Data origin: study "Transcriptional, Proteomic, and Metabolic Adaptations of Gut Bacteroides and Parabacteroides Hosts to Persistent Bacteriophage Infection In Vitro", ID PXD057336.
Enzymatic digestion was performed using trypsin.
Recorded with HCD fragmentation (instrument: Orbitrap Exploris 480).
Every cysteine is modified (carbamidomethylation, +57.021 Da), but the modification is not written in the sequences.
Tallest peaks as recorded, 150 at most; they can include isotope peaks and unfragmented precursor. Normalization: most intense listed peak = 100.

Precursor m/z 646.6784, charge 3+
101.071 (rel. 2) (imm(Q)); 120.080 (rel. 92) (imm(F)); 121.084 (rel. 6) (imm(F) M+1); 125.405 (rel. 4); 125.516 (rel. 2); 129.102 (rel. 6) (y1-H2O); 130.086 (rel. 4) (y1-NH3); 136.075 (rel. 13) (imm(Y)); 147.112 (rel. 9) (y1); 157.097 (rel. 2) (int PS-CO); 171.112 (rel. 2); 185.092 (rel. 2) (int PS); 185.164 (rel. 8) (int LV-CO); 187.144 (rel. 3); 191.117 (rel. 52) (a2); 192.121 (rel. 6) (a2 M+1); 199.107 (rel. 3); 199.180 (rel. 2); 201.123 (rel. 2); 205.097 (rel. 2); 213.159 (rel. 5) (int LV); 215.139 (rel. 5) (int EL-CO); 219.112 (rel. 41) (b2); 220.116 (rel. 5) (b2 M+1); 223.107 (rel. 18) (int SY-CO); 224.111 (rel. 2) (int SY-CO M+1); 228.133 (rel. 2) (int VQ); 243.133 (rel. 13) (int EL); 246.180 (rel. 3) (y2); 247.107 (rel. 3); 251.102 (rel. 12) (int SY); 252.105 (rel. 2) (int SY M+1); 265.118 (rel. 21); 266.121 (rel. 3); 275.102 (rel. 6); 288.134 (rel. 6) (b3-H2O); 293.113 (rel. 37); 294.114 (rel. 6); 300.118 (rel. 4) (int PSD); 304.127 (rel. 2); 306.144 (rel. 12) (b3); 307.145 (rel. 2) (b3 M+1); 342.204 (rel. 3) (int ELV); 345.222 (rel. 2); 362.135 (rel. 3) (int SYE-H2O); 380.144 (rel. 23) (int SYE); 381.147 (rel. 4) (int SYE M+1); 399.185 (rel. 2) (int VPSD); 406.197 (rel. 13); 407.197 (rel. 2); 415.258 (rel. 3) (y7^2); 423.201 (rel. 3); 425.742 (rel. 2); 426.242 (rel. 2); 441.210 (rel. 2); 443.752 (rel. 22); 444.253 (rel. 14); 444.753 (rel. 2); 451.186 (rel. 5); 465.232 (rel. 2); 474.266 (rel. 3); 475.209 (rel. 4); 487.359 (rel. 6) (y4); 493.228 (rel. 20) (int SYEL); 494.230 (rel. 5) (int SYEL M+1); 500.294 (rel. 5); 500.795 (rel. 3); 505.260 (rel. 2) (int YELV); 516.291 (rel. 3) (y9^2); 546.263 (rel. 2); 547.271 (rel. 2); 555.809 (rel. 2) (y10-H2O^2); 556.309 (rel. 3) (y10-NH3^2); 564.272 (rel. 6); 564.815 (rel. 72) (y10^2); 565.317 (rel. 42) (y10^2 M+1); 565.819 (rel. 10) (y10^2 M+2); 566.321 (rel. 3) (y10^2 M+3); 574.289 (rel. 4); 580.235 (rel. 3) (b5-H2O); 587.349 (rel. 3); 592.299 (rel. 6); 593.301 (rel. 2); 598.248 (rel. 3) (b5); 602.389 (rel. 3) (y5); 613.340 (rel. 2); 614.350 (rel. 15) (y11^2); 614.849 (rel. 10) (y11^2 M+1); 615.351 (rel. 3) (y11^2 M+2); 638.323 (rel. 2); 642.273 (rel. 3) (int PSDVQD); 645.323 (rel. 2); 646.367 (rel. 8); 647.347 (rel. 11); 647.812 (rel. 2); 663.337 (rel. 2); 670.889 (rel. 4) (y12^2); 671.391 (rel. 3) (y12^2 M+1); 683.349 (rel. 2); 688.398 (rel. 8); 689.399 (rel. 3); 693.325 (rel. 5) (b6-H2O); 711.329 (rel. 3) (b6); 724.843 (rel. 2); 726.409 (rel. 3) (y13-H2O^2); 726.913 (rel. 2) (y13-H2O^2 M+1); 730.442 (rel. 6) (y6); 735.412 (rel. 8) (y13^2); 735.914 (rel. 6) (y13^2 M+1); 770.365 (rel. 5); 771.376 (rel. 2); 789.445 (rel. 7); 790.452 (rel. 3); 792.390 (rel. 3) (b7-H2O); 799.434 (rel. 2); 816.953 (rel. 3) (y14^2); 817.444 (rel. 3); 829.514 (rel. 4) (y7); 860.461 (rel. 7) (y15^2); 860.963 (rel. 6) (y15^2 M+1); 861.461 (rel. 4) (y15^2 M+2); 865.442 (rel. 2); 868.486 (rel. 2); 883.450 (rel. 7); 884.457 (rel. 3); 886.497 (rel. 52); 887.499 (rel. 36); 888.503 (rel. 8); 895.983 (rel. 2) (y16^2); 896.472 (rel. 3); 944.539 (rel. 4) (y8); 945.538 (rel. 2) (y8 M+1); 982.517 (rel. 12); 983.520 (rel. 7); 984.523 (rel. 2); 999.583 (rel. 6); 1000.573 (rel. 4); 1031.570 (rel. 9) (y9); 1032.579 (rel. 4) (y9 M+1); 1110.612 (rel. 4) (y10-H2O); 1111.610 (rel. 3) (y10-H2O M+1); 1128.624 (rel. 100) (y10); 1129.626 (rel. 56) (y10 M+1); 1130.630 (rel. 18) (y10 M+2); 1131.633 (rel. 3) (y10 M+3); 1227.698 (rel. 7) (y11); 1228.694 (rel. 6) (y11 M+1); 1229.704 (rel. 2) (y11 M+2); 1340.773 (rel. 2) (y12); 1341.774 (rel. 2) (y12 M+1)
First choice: FASYELVPSDVQDKLVK
Est. probability: 0.99
Mods: none; Chemical formula: C89H140N20O28; Precursor error: -0.6 ppm; Bonds covered: 15 of 16; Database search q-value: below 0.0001; Neutral mass: 1937.013 Da
Likely also present: EYLPTTIELGR, 2+, precursor 646.35. Ions: b2 293.113, y3 345.222, b3 406.197, y4 474.266, y5 587.349, y6 688.398, y7 789.445, y8 886.497, y9 999.583